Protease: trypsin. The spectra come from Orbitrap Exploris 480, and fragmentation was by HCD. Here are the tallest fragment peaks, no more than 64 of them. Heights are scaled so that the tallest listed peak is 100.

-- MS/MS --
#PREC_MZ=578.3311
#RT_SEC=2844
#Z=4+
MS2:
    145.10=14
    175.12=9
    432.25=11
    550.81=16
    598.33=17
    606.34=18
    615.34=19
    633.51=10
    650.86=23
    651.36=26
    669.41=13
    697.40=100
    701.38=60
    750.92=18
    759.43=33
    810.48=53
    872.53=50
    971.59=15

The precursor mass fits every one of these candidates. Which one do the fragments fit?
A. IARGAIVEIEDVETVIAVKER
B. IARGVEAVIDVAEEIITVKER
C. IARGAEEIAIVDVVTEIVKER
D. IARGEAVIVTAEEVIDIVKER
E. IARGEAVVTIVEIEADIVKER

Choice D (IARGEAVIVTAEEVIDIVKER). For the b and y ions, the match counts are 3 for A, 3 for B, 2 for C, 12 for D and 5 for E.

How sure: 99%
Fragment ions: 697.40 -> b7, 701.38 -> y12++, 810.48 -> b8, 872.53 -> y7, 759.43 -> y6, 651.36 -> y11++ iso1, 650.86 -> y11++, 615.34 -> y10++, 750.92 -> y13++, 606.34 -> y10-H2O++, 598.33 -> b6, 550.81 -> y9++, 971.59 -> y8, 175.12 -> y1